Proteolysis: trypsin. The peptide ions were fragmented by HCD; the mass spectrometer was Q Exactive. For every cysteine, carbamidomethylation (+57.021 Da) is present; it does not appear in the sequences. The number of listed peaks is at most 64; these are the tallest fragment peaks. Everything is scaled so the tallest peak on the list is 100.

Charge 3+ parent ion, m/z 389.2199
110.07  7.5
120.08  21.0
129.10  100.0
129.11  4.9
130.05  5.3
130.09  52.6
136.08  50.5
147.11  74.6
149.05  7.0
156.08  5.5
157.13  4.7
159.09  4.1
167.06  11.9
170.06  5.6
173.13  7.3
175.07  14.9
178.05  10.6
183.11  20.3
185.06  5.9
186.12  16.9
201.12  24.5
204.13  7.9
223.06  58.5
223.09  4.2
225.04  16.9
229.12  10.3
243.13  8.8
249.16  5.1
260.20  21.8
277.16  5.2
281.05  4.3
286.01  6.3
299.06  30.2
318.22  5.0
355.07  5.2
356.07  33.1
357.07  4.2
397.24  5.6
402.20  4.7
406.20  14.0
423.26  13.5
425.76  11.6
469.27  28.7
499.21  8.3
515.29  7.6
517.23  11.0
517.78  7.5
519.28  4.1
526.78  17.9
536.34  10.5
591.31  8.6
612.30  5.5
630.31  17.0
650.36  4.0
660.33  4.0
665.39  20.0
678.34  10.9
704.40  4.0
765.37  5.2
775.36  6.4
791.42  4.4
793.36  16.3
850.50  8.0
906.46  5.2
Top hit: LDSGKELYIK, secure, 99%
Mods: none
Precursor mass error: -1.0 ppm
Matched intensity: 57%
Backbone bonds with an ion: 9 of 9
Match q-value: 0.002
Order not fixed by the main ion series: none
Fragment matches:
129.10 → y1-H2O
130.09 → y1-NH3
136.08 → immonium Y
147.11 → y1
186.12 → internal GK
201.12 → a2
229.12 → b2
243.13 → internal EL
249.16 → internal LY-CO
260.20 → y2
277.16 → internal LY
397.24 → y6++
402.20 → internal SGKE
406.20 → internal ELY
423.26 → y3
425.76 → y7++
469.27 → y8++
517.78 → y9-H2O++
519.28 → internal ELYI
526.78 → y9++
536.34 → y4
612.30 → b6-H2O
630.31 → b6
665.39 → y5
850.50 → y7
906.46 → b8